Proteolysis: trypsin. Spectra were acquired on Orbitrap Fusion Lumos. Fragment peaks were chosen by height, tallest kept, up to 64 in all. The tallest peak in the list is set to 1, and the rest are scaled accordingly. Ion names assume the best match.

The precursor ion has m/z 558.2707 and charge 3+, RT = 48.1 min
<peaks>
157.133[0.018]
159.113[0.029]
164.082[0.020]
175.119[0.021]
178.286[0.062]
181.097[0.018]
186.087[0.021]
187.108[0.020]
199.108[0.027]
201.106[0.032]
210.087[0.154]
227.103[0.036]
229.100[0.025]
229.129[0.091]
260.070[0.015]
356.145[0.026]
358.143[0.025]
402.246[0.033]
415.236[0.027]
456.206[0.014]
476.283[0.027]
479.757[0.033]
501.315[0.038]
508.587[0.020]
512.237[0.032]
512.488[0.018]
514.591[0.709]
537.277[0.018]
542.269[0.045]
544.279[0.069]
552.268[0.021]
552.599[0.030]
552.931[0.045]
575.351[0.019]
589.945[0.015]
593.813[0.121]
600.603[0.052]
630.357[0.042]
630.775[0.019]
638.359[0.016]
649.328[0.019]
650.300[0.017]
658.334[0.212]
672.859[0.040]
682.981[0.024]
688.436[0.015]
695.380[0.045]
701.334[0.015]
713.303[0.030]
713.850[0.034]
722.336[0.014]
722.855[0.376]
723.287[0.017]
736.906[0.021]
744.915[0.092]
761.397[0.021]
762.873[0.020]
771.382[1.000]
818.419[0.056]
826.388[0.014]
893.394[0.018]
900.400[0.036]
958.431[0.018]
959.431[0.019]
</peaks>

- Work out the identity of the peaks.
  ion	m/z
y1	175.119
y6(2+)	415.236
y7(2+)	479.757
y8(2+)	544.279
y9(2+)	593.813
y10(2+)	658.334
y11(2+)	722.855
y12(2+)	771.382
y12(3+)	514.591
b2	229.100
b3	358.143
y10-H2O(2+)	649.328
y11-H2O(2+)	713.850
y12-NH3(2+)	762.873
a2	201.106
prec-H2O(3+)	552.268
prec-NH3(3+)	552.599
PE-CO internal	199.108
PE internal	227.103
PEE internal	356.145
EQQR internal	542.269
PEEVEE internal	713.303
prec-NH3(3+) M+1	552.931

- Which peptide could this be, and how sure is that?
  MPEEVEELEQQRR, probability 99%